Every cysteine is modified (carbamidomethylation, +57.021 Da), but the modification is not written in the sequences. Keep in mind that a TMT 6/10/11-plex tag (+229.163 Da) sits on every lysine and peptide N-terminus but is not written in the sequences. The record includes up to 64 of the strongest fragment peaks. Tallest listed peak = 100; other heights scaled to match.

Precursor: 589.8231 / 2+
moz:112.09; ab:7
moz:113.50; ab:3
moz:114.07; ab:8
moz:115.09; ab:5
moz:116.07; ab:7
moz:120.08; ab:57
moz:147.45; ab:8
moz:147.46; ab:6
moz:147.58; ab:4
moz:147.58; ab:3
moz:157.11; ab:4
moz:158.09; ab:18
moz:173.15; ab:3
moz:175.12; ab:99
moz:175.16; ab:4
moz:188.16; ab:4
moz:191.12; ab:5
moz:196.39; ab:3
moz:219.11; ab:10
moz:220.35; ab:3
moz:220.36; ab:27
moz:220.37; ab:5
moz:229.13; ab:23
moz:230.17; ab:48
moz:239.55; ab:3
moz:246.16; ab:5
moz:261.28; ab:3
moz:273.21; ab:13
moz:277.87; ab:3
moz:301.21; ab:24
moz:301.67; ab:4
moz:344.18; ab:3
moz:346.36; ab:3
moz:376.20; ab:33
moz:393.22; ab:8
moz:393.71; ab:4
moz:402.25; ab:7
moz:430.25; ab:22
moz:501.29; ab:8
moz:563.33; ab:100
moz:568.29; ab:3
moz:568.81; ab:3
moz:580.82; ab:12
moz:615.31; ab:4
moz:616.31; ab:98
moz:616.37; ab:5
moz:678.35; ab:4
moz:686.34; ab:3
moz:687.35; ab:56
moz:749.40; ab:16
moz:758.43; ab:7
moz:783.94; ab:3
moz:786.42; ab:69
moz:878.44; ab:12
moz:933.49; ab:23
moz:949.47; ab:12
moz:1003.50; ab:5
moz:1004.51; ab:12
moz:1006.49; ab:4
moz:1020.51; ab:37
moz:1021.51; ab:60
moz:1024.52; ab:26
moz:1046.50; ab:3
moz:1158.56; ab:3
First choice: AEADAVFAR
Estimated probability: 99%
Close rivals: n/a
Formula: C49[13C]4H84N13[15N]O16; Calculated mass: 1177.6294 Da; Explained intensity: 73%; Bond coverage: 8 of 8; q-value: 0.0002; Measured neutral mass: 1177.632 Da; Order not shown by the fragments: none
Identified fragments: 112.09 imm. R-NH3; 120.08 imm. F; 157.11 y1-H2O; 158.09 y1-NH3; 175.12 y1; 191.12 FA-CO internal; 219.11 FA internal; 229.13 y2-NH3; 230.17 cleaved tag; 246.16 y2; 273.21 a1; 301.21 b1; 376.20 y3-NH3; 393.22 y3; 402.25 a2; 430.25 b2; 501.29 b3; 563.33 y5; 580.82 parent-H2O(2+); 616.31 b4; 678.35 y6; 687.35 b5; 749.40 y7; 758.43 a6; 786.42 b6; 878.44 y8; 933.49 b7

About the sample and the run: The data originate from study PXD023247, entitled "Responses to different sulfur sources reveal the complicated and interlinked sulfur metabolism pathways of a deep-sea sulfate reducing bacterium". The sample was prepared from Oceanidesulfovibrio marinus. Enzymatic digestion was performed using trypsin. Instrument = Q Exactive Plus; fragmentation = HCD.